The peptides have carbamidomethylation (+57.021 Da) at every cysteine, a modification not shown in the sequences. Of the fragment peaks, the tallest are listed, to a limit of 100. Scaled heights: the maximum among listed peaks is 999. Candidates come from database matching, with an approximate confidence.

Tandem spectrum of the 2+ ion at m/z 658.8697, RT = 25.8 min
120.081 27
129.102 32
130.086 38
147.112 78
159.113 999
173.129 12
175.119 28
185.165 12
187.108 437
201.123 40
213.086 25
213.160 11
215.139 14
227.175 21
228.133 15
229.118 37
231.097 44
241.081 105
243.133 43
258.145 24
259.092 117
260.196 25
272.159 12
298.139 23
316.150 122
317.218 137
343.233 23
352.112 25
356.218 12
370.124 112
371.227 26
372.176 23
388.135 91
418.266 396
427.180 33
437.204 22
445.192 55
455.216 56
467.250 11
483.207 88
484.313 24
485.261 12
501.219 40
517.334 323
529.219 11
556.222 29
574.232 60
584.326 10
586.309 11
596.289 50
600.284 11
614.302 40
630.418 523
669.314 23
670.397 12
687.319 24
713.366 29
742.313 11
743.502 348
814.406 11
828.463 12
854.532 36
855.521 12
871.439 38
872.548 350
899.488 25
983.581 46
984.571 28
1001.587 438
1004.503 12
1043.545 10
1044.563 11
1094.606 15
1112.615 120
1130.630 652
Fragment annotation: 147.112 y1 +K, 260.196 y2 +I, 317.218 y3 +G, 418.266 y4 +T, 517.334 y5 +V, 630.418 y6 +L, 743.502 y7 +I, 872.548 y8 +E, 1001.587 y9 +Q[Deamidated], 1130.630 y10 +E, 187.108 b2 +SV, 316.150 b3 +E, 445.192 b4 +Q[Deamidated], 574.232 b5 +E, 687.319 b6 +I, 129.102 y1-H2O, 130.086 y1-NH3, 854.532 y8-H2O, 855.521 y8-NH3, 983.581 y9-H2O, 1112.615 y10-H2O, 298.139 b3-H2O, 427.180 b4-H2O, 556.222 b5-H2O, 669.314 b6-H2O, 159.113 a2, 173.129 internal-VT-CO, 185.165 internal-LV-CO, 201.123 internal-VT, 213.160 internal-LV, 215.139 internal-EI-CO, 227.175 internal-IL, 229.118 internal-VE, 231.097 internal-EQ[Deamidated]-CO, 241.081 internal-EQ[Deamidated]-H2O, 243.133 internal-EI, 258.145 internal-VTG, 259.092 internal-EQ[Deamidated], 272.159 internal-TGI, 356.218 internal-EIL, 370.124 internal-EQ[Deamidated]E-H2O, 371.227 internal-LVTG, 372.176 internal-Q[Deamidated]EI, 388.135 internal-EQ[Deamidated]E, 485.261 internal-Q[Deamidated]EIL, 501.219 internal-EQ[Deamidated]EI
Candidate peptides:
1) SVEQ[Deamidated]EILVTGIK (99%)
Modifications: deamidation on Q4
Calculated mass: 1315.7235 Da
Cleavages seen: 10 of 11
Protein match: ATP synthase F(1) complex subunit beta, mitochondrial (ATP5F1B, P06576)
Organism: Homo sapiens
Observed mass: 1315.725 Da
Order taken from the database: S1-V2

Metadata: Source organism: Homo sapiens. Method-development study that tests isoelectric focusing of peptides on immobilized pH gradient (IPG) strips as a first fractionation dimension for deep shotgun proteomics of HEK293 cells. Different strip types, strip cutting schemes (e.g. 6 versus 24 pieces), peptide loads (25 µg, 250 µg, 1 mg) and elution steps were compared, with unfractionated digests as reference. The sample: run type: fraction series; strain: HEK293; material: cells; fraction: 09. Acquired with HCD fragmentation.